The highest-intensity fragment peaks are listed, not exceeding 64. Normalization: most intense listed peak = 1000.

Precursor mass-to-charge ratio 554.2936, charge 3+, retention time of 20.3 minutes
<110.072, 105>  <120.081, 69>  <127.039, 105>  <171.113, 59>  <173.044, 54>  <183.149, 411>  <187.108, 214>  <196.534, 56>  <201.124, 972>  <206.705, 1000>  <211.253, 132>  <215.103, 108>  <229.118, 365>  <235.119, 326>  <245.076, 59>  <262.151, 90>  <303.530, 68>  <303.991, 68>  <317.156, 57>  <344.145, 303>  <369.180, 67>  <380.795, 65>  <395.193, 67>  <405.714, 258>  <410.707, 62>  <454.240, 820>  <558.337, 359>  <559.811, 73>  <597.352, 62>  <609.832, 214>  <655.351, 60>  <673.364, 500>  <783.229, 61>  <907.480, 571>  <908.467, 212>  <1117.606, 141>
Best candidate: VEDVTPIPHDGTRPK, 0.99
Mods: none; Elemental formula: C72H117N21O24; Precursor mass error: +0.6 ppm; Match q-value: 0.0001; Residues the ladder does not order: V1-E2, P6-I7, G11-K15
Marked peaks: 558.337 = y5; 673.364 = y6 +D; 405.714 = y7²⁺ +H; 907.480 = y8 +P; 454.240 = y8²⁺; 1117.606 = y10 +PI; 609.832 = y11²⁺ +T; 229.118 = b2 +VE; 344.145 = b3 +D; 655.351 = y6-H2O; 201.124 = a2; 187.108 = int DV-CO; 215.103 = int DV; 235.119 = int PH; 245.076 = int ED; 110.072 = H immonium

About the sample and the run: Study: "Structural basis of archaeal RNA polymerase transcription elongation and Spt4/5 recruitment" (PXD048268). The sample analysed here came from Pyrococcus furiosus. Structure-function study of archaeal RNA polymerase and Spt4/5 in Pyrococcus furiosus. Affinity purification-mass spectrometry compared His-tagged RNA polymerase (rpoD-tagged strain) pulldowns with a His-tag-only control strain to identify interacting proteins, four replicates each. Recorded for this sample: material: His-tag affinity eluate from cell lysate; genotype: His-tagged rpoD (RNA polymerase subunit D); treatment: pulldown bait: His-tagged RNA polymerase; time: 12 hours growth; medium: half-strength SME with yeast extract, peptone, pyruvate; setting: 95 °C, anaerobic. Proteins were cut into peptides with trypsin. Note that the instrument was Q Exactive HF.